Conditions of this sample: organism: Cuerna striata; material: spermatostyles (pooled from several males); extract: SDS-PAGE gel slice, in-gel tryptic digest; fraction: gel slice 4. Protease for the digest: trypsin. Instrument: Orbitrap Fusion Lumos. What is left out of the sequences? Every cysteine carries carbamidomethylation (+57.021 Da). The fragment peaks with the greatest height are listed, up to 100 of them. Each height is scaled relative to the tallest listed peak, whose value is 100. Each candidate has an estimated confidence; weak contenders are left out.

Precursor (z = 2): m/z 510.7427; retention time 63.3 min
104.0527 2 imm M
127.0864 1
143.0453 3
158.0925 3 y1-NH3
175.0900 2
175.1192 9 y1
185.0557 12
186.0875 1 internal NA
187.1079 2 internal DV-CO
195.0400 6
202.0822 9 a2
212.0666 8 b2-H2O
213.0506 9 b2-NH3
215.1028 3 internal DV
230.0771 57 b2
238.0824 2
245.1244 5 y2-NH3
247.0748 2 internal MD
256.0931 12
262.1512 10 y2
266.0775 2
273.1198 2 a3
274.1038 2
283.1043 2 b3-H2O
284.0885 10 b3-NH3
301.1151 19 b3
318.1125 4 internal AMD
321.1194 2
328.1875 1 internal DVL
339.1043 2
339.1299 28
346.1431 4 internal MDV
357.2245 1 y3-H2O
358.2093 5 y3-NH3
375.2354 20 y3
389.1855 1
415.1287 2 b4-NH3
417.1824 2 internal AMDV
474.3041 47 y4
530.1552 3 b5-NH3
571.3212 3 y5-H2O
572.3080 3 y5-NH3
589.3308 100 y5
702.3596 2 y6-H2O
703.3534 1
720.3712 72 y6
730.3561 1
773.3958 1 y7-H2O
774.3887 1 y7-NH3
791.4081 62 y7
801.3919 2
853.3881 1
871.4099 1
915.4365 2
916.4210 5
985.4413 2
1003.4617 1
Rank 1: DNAMDVLSR
Est. probability: 0.99
PTMs: none
Theoretical neutral mass: 1019.4706 Da
Precursor error: +0.2 ppm
Matched intensity: 84%
Protein: Uncharacterized protein (g.25404, A0A1B6H4I1)
Location: 66-74
Neutral mass: 1019.471 Da
Order not fixed by the main ion series: D1-N2